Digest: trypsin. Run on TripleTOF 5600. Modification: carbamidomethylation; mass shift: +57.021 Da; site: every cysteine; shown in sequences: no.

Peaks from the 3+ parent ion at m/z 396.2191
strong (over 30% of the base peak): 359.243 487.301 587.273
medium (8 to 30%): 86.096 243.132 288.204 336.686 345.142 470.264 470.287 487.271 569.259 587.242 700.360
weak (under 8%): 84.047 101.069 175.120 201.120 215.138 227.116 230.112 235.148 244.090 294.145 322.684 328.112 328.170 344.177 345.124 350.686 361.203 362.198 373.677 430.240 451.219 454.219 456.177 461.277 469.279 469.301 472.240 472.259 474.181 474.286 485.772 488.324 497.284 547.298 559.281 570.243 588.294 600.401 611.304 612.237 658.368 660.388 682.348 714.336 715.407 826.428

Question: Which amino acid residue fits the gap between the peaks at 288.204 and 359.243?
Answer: A residue mass of 71.037, that of alanine (A), matches the observed gap of 71.039.

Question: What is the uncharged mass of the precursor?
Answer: Computed: 1185.635 Da. Method: (m/z − 1.00728) × 3.

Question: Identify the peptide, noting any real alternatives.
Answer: IETQDIQALR
Chance of being right: 0.99

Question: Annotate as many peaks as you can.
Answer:
86.10: Imm-L/I
175.12: y1
215.14: a2
230.11: int. TQ
243.13: b2
288.20: y2
344.18: b3
345.14: int. TQD
359.24: y3
470.26: y4-17
472.24: b4
474.18: int. ETQD
487.30: y4
569.26: b5-18
570.24: b5-17
587.27: b5
682.35: b6-18
700.36: b6
715.41: y6
826.43: y7-17

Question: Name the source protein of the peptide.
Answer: NAD-dependent malic enzyme, mitochondrial (ME2, P23368), residues 58 to 67.

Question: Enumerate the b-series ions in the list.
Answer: b2, b3, b4, b5 and b6.